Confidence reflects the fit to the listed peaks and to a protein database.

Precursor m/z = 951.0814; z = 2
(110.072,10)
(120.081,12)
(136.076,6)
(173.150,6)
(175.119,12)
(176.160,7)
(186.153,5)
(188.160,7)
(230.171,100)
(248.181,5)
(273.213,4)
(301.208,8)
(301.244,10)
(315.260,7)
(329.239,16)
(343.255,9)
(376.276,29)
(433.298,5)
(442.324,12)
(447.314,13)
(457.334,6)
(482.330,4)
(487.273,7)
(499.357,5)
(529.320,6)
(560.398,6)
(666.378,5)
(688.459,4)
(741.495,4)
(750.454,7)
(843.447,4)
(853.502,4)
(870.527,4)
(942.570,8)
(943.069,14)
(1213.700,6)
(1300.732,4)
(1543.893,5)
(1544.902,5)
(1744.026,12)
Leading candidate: (tmt)-IRLEETLEQLAK(tmt)
Match probability: 0.99
Modifications: a TMT 6/10/11-plex tag on the N-terminus and a TMT 6/10/11-plex tag on K12
Chemical formula: C79[13C]8H151N19[15N]2O25
Mass error: +4.4 ppm
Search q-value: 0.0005
From protein: Oxysterol-binding protein 1 (Osbp, Q3B7Z2)
Residues: 300-311
Residues the ladder does not order: L3-E5, T6-E8
Fragment matches: y1 376.276 | y2 447.314 | y3 560.398 | y4 688.459 | b1 343.255 | b2 499.357 | b5 870.527 | b8 1213.700 | b2-17 482.330 | b5-17 853.502 | a1 315.260 | prec-17^2+ 942.570 | whole tag 230.171 | prec-17^2+ M+1 943.069

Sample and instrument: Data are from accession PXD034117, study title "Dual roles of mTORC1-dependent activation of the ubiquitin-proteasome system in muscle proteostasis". Sample species: Mus musculus. Protease for the digest: trypsin. MS used: Q Exactive HF.